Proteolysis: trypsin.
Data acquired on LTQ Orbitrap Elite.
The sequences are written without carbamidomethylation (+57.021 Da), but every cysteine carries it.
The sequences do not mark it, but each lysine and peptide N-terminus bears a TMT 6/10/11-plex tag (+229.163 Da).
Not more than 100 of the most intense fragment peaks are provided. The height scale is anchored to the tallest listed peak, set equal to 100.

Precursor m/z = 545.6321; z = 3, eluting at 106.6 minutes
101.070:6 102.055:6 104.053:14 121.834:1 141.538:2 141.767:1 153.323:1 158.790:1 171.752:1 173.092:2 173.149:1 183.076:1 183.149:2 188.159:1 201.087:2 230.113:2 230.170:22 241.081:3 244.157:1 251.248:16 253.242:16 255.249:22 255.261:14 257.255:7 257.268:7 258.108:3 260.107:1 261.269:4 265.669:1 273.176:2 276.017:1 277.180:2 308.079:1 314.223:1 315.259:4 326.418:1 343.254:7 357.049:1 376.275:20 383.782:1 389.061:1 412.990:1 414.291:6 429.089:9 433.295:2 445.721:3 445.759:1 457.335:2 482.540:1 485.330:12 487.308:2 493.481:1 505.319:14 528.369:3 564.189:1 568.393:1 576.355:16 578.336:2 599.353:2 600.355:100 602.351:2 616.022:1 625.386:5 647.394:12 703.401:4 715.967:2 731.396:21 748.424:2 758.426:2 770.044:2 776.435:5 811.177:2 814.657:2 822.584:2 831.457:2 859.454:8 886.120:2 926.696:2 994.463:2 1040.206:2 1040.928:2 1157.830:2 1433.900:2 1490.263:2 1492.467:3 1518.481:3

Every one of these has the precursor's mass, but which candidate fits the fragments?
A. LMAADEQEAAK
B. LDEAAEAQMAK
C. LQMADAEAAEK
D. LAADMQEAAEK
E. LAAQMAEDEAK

Answer D: LAADMQEAAEK.

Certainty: secure
Assigned peaks: y1 +K at 376.275, y2 +E at 505.319, y3 +A at 576.355, y4 +A at 647.394, y5 +E at 776.435, b1 +L at 343.254, b2 +A at 414.291, b3 +A at 485.330, b4 +D at 600.355, b5 +M at 731.396, b6 +Q at 859.454, y2-H2O at 487.308, y2-H2O++ at 244.157, y5-H2O at 758.426, a1 at 315.259, a3 at 457.335, a5 at 703.401, a6 at 831.457, internal EA-CO at 173.092, internal EA-H2O at 183.076, internal EA at 201.087, internal QE-CO at 230.113, internal QE at 258.108, internal MQ at 260.107, Q immonium at 101.070, E immonium at 102.055, M immonium at 104.053, intact tag at 230.170